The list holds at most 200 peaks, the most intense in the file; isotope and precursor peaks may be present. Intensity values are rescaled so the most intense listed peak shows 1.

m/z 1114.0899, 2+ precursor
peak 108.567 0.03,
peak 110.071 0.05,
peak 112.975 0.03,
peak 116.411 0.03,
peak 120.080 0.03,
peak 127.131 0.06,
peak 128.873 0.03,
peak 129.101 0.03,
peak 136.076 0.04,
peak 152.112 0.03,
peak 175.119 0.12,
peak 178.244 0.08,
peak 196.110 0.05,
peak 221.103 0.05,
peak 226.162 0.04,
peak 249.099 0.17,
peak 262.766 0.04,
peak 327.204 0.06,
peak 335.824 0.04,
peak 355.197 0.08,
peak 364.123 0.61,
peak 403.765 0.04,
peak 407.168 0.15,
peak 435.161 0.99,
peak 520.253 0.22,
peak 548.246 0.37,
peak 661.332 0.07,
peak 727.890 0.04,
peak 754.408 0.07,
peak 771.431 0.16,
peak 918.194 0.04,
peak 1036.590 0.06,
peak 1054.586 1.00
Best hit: (pyro)-QHDAILLGAVGDPSVPSGILER
P(correct): 90%
Molecular formula: C98H159N27O32; Monoisotopic mass: 2226.1644 Da; Precursor mass error: +0.4 ppm; Intensity explained: 85%; Backbone bonds with an ion: 8 of 21; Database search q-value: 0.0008; Organism: Actinosynnema pretiosum; Residues whose order the peaks leave open: Q1-H2, L7-D12, P13-V15, P16-E21
Peak annotations: imm. H at 110.07, y1 at 175.12, a2 at 221.10, b2 at 249.10, internal PSGI at 355.20, b3 at 364.12, a4 at 407.17, b4 at 435.16, a5 at 520.25, b5 at 548.25, b6 at 661.33, y7-NH3 at 754.41, y7 at 771.43, y10-H2O at 1036.59, y10 at 1054.59

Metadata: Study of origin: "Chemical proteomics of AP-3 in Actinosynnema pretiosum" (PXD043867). The sample under study is from Actinosynnema pretiosum. Experimental condition: strain: ATCC 31280; material: mycelium cell lysate; genotype: wild type; extract: photoaffinity probe pull-down, streptavidin enrichment; tmt mix: dead-YNE control probe (126) and QG-YNE AP-3 probe (127). The protease here was trypsin. Which instrument and fragmentation? Orbitrap Fusion Lumos and HCD.